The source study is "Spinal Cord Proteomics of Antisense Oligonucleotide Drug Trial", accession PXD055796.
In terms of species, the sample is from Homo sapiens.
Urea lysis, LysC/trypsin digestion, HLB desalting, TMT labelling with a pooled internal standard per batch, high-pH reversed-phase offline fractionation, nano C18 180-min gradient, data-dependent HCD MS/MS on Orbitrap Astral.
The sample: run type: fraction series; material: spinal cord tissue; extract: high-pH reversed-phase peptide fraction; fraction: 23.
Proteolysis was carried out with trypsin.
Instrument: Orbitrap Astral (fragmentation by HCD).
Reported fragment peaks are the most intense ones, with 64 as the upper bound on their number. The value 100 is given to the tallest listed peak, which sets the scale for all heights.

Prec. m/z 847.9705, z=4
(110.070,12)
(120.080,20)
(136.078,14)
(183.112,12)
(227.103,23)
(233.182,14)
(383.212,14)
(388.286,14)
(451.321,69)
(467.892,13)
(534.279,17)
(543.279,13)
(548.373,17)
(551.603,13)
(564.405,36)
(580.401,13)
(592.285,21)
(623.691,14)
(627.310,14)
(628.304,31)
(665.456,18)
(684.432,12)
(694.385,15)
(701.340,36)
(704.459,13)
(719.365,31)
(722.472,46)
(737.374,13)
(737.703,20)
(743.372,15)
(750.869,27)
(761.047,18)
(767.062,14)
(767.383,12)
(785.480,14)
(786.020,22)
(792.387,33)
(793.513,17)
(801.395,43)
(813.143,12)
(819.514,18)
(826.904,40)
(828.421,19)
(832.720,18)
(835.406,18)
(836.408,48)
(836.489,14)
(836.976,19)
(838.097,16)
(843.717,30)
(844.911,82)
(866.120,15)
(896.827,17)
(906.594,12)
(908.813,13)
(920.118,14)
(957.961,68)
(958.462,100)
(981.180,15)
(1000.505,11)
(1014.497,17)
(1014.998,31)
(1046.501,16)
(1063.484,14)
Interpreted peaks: y_1 +K(tmtpro) 451.32, y_2 +L 564.41, y_3 +T 665.46, y_4 +G 722.47, y_5 +A 793.51, y_6 +I 906.59, b_2 +(tmtpro)-ND 534.28, b_4 +AN 719.37, b_7 +PET 1046.50, b_8^2 +H 592.29, b_10^2 +AF 701.34, b_11^2 +V 750.87, b_12^2 +T 801.40, b_13^2 +S 844.91, b_15^2 +PE 957.96, b_16^2 +I 1014.50, y_4-H2O 704.46, b_12-H2O^2 792.39, b_13-NH3^2 836.41, prec-NH3^4 843.72, internal PE 227.10, imm(H) 110.07, imm(F) 120.08, b_15^2 13C 958.46, b_16^2 13C 1015.00
Call: (tmtpro)-NDANPETHAFVTSPEIVTALAIAGTLK(tmtpro) (prob. 99%)
Modified residues: a TMTpro tag on the N-terminus and a TMTpro tag on K27 | Molecular formula: C139[13C]14H248N34[15N]4O47 | Intensity explained: 58% | Bonds covered: 16 of 26 | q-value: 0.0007 | Source protein: Aconitate hydratase, mitochondrial (ACO2, Q99798) | Position in protein: 480-506 | Residues the ladder does not order: N1-D2, A3-N4, P5-T7, A9-F10, P14-E15, V17-A21